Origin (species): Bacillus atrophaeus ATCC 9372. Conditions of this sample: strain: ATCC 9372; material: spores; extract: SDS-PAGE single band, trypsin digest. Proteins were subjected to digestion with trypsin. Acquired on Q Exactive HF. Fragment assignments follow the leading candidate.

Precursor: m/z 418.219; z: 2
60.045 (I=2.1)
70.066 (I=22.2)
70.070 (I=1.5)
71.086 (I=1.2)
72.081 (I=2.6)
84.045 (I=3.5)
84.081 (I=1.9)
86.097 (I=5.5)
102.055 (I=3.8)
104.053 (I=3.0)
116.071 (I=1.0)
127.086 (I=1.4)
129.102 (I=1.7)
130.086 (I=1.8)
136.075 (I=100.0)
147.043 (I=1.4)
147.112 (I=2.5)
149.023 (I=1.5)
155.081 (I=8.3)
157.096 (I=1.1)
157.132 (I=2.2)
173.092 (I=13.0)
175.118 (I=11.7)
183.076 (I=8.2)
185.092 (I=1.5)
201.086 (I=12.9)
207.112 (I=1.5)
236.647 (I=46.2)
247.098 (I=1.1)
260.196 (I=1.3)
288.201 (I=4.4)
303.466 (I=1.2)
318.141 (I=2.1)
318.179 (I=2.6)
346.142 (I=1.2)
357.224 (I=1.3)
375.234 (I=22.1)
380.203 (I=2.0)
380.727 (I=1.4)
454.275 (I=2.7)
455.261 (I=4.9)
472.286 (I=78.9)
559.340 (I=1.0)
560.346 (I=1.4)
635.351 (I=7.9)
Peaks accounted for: y1 (175.118) | y2 (288.201) | y3 (375.234) | y4 (472.286) | y4++ (236.647) | y5 (635.351) | y5++ (318.179) | b2 (201.086) | y3-H2O (357.224) | y4-H2O (454.275) | y4-NH3 (455.261) | b2-H2O (183.076) | b3-H2O (346.142) | a1 (102.055) | a2 (173.092) | internal PS-CO (157.096) | internal PS (185.092) | S immonium (60.045) | P immonium (70.066) | E-H2O immonium (84.045) | L/I immonium (86.097) | Y immonium (136.075)
ID: EAYPSIR
Confidence: confident, 99%
Modified residues: none | Molecular formula: C37H58N10O12 | Theoretical neutral mass: 834.4236 Da | Backbone bonds with an ion: 5 of 6 | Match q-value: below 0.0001 | From protein: Cysteine synthase (BATR1942_18975, A0ABN3ZKM5) | Precursor neutral mass: 834.423 Da | Order not shown by the fragments: E1-A2